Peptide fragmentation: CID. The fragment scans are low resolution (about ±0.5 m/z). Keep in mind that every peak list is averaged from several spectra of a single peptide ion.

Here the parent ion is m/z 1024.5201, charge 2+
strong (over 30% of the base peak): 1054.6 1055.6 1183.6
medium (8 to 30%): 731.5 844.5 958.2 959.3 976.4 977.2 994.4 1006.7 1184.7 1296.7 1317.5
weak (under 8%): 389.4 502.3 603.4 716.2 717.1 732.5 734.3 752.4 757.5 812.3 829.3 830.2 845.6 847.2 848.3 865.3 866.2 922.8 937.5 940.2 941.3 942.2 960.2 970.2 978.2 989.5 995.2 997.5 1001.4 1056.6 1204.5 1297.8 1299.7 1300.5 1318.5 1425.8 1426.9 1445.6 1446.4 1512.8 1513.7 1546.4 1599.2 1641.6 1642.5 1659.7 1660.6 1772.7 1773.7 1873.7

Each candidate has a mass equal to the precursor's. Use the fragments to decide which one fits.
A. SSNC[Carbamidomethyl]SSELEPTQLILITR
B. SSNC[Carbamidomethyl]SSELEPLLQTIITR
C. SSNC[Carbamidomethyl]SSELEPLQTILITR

Option B, SSNC[Carbamidomethyl]SSELEPLLQTIITR. Series b and y, matched ions: 15 for A, 21 for B and 18 for C.

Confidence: 0.99
Fragment matches: y3 at 389.4, y4 at 502.3, y5 at 603.4, y6 at 731.5, y7 at 844.5, y9 at 1054.6, y10 at 1183.6, y11 at 1296.7, y12 at 1425.8, y13 at 1512.8, y16(2+) at 937.5, b7 at 752.4, b8 at 865.3, b9 at 994.4, b11 at 1204.5, b12 at 1317.5, b13 at 1445.6, b15 at 1659.7, b16 at 1772.7, b7-18 at 734.3, b8-18 at 847.2, b9-18 at 976.4, b12-18 at 1299.7, b15-18 at 1641.6, y6 iso1 at 732.5, y7 iso1 at 845.6, b8 iso1 at 866.2, y9 iso1 at 1055.6, y10 iso1 at 1184.7, y11 iso1 at 1297.8, b12 iso1 at 1318.5, y12 iso1 at 1426.9, b13 iso1 at 1446.4, y13 iso1 at 1513.7, b15-18 iso1 at 1642.5, b15 iso1 at 1660.6, b16 iso1 at 1773.7